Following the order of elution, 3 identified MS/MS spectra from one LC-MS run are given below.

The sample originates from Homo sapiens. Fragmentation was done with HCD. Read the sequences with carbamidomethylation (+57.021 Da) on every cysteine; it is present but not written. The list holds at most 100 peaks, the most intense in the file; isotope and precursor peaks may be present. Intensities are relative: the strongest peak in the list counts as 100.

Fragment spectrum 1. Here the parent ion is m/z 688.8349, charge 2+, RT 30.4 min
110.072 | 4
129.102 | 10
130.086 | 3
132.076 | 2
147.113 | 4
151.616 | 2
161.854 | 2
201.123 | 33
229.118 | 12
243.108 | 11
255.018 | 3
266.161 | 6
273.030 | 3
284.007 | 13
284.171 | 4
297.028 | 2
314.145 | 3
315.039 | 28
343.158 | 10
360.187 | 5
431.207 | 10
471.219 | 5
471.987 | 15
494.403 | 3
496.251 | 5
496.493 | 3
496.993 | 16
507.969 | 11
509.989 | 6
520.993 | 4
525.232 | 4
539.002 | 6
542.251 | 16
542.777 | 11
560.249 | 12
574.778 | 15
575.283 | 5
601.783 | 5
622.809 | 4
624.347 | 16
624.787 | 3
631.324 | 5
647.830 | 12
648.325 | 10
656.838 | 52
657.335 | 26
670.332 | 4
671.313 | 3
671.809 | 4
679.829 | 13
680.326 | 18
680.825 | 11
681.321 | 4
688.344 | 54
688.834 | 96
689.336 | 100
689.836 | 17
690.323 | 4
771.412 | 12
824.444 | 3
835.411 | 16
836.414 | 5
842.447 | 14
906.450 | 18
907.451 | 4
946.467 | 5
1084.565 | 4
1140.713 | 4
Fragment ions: [(147.11, "y1+ +K"), (284.17, "y2+ +H"), (431.21, "y3+ +M[Oxidation]"), (560.25, "y4+ +E"), (835.41, "y6+ +FK"), (906.45, "y7+ +A"), (574.78, "y9++ +NQ"), (631.32, "y10++ +L"), (229.12, "b2+ +DL"), (343.16, "b3+ +N"), (471.22, "b4+ +Q"), (542.25, "b5+ +A"), (946.47, "b8+ +FKE"), (129.10, "y1-H2O+"), (130.09, "y1-NH3+"), (266.16, "y2-H2O+"), (496.25, "y4-CH4SO+"), (624.35, "y5-CH4SO+"), (670.33, "y5-H2O+"), (771.41, "y6-CH4SO+"), (842.45, "y7-CH4SO+"), (542.78, "y9-CH4SO++"), (622.81, "y10-NH3++"), (525.23, "b5-NH3+"), (671.31, "b6-H2O+"), (201.12, "a2+"), (656.84, "precursor-CH4SO++"), (679.83, "precursor-H2O++"), (680.33, "precursor-NH3++"), (688.83, "precursor++"), (243.11, "int NQ"), (314.15, "int NQA"), (110.07, "immonium H"), (575.28, "y9++ M+1"), (657.34, "precursor-CH4SO++ M+1"), (680.83, "precursor-NH3++ M+1"), (681.32, "precursor-NH3++ M+2"), (689.34, "precursor++ M+1"), (689.84, "precursor++ M+2"), (836.41, "y6+ M+1"), (907.45, "y7+ M+1")]
Rank 1: DLNQAFKEM[Oxidation]HK (prob. 99%)
Modifications: oxidation on M9

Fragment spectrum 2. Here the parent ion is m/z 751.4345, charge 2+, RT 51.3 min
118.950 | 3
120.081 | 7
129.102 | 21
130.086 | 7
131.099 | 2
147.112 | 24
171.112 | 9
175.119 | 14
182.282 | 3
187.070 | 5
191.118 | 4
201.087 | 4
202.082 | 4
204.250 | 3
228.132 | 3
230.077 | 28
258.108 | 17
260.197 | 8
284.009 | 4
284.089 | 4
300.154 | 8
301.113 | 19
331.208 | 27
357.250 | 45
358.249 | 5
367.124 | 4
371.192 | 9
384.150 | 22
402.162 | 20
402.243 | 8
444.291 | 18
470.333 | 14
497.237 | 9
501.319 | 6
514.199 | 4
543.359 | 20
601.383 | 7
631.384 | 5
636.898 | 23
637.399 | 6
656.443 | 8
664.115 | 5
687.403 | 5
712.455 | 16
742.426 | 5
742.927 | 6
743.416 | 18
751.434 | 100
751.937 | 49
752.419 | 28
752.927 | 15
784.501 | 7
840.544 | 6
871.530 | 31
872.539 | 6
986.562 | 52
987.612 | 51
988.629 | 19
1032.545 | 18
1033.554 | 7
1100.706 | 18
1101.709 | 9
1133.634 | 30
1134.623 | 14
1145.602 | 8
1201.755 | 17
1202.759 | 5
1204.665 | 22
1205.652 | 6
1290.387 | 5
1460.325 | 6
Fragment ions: [(147.11, "y1+ +K"), (260.20, "y2+ +L"), (357.25, "y3+ +P"), (470.33, "y4+ +L"), (712.46, "y6+ +LE"), (840.54, "y7+ +K"), (987.61, "y8+ +F"), (1100.71, "y9+ +I"), (1201.76, "y10+ +T"), (601.38, "y10++"), (636.90, "y11++ +A"), (230.08, "b2+ +ND"), (301.11, "b3+ +A"), (402.16, "b4+ +T"), (1032.55, "b9+"), (129.10, "y1-H2O+"), (130.09, "y1-NH3+"), (284.09, "b3-NH3+"), (384.15, "b4-H2O+"), (497.24, "b5-H2O+"), (202.08, "a2+"), (742.43, "precursor-H2O++"), (742.93, "precursor-NH3++"), (751.43, "precursor++"), (187.07, "int DA"), (120.08, "immonium F"), (637.40, "y11++ M+1"), (751.94, "precursor++ M+1"), (1033.55, "b9+ M+1"), (1101.71, "y9+ M+1"), (1202.76, "y10+ M+1")]
Rank 1: NDATIFKLELPLK (prob. 99%)
Modifications: none

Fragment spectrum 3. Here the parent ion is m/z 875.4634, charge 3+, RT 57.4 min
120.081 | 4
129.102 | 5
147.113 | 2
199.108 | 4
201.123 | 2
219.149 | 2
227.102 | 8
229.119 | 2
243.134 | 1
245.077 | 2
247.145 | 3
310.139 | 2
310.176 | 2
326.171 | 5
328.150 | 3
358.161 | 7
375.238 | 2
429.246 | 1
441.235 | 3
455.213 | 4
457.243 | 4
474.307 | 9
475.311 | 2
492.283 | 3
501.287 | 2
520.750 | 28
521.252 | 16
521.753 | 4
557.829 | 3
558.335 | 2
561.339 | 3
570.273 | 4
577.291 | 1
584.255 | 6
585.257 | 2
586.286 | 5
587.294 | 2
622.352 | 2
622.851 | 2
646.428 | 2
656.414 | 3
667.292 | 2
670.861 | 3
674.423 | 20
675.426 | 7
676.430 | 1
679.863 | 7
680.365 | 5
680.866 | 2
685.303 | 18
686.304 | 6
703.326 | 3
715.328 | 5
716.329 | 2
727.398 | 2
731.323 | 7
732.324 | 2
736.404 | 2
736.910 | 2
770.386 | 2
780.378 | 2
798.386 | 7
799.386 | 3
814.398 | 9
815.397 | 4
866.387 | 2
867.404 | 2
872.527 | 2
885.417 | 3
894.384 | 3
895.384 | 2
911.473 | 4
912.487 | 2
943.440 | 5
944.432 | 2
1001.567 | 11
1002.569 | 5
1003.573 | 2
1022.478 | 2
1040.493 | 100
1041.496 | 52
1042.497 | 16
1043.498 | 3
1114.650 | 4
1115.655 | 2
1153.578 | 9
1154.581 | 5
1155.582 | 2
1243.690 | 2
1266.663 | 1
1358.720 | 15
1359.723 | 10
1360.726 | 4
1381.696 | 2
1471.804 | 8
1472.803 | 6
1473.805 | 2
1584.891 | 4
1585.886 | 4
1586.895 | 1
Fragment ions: [(147.11, "y1+ +K"), (310.18, "y2+ +Y"), (457.24, "y3+ +F"), (586.29, "y4+ +E"), (715.33, "y5+ +E"), (814.40, "y6+ +V"), (943.44, "y7+ +E"), (1040.49, "y8+ +P"), (520.75, "y8++"), (1153.58, "y9+ +I"), (577.29, "y9++"), (1266.66, "y10+ +L"), (1381.70, "y11+ +D"), (375.24, "b3+ +KVF"), (474.31, "b4+ +V"), (561.34, "b5+ +S"), (674.42, "b6+ +L"), (872.53, "b8+ +PT"), (1001.57, "b9+ +E"), (501.29, "b9++"), (1114.65, "b10+ +L"), (557.83, "b10++"), (1243.69, "b11+ +E"), (622.35, "b11++"), (1358.72, "b12+ +D"), (679.86, "b12++"), (1471.80, "b13+ +L"), (736.40, "b13++"), (1584.89, "b14+ +I"), (129.10, "y1-H2O+"), (1022.48, "y8-H2O+"), (656.41, "b6-H2O+"), (492.28, "b9-H2O++"), (670.86, "b12-H2O++"), (727.40, "b13-H2O++"), (646.43, "a6+"), (199.11, "int PT"), (201.12, "int SL"), (219.15, "int VF-CO"), (227.10, "int PE"), (229.12, "int DL"), (243.13, "int EL"), (245.08, "int ED"), (247.15, "int VF"), (310.14, "int PTE-H2O"), (326.17, "int PEV"), (328.15, "int PTE"), (358.16, "int LED"), (441.24, "int LPTE"), (455.21, "int PEVE"), (570.27, "int PTELE"), (584.26, "int PEVEE"), (685.30, "int PTELED"), (731.32, "int PEVEEF"), (120.08, "immonium F"), (475.31, "b4+ M+1"), (521.25, "y8++ M+1"), (521.75, "y8++ M+2"), (558.34, "b10++ M+1"), (585.26, "int PEVEE M+1"), (587.29, "y4+ M+1"), (622.85, "b11++ M+1"), (675.43, "b6+ M+1"), (676.43, "b6+ M+2"), (680.37, "b12++ M+1"), (680.87, "b12++ M+2"), (686.30, "int PTELED M+1"), (716.33, "y5+ M+1"), (732.32, "int PEVEEF M+1"), (736.91, "b13++ M+1"), (815.40, "y6+ M+1"), (1002.57, "b9+ M+1"), (1003.57, "b9+ M+2"), (1041.50, "y8+ M+1"), (1042.50, "y8+ M+2"), (1043.50, "y8+ M+3"), (1115.66, "b10+ M+1"), (1154.58, "y9+ M+1"), (1155.58, "y9+ M+2"), (1359.72, "b12+ M+1"), (1360.73, "b12+ M+2"), (1472.80, "b13+ M+1"), (1473.81, "b13+ M+2"), (1585.89, "b14+ M+1"), (1586.90, "b14+ M+2")]
Rank 1: KVFVSLPTELEDLIPEVEEFYK (prob. 99%)
Modifications: none